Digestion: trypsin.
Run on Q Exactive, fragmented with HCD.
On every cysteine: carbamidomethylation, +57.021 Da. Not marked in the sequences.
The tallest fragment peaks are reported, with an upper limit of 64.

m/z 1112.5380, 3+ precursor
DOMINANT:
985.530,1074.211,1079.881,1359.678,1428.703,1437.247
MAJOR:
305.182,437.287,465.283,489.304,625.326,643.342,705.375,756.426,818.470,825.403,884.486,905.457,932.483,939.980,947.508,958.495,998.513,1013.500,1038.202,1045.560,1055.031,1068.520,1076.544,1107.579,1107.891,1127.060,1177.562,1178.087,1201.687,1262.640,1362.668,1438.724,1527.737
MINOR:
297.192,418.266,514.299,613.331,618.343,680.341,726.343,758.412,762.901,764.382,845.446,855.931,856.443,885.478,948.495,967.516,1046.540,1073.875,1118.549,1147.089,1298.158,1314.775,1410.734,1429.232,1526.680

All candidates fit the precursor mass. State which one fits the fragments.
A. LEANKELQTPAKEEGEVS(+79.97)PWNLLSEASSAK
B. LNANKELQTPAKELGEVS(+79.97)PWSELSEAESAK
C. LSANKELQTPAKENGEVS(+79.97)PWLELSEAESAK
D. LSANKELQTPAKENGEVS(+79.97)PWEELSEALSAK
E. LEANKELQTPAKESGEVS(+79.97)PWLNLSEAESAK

D

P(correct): 99%
Fragment matches: 1359.678 [y12]; 1079.881 [precursor-H3PO4+++]; 985.530 [b9]; 1428.703 [y13-H3PO4]; 305.182 [y3]; 705.375 [y7]; 1127.060 [y21-H3PO4++]; 1076.544 [y10]; 947.508 [y9]; 884.486 [b8]; 756.426 [b7]; 939.980 [b18-H3PO4++]; 643.342 [b6]; 1262.640 [y11]; 489.304 [y5]; 625.326 [b6-H2O]; 818.470 [y8]; 1177.562 [y22-H3PO4++]; 1362.668 [y25-H3PO4++]; 905.457 [b17++]; 967.516 [b9-H2O]; 418.266 [y4]; 618.343 [y6]; 680.341 [y12++]; 514.299 [b5]; 1526.680 [y13]; 1298.158 [y24-H3PO4++]; 1410.734 [b13]; 762.901 [b14++]; 764.382 [y14-H3PO4++]; 855.931 [b16++]; 297.192 [int. PAK]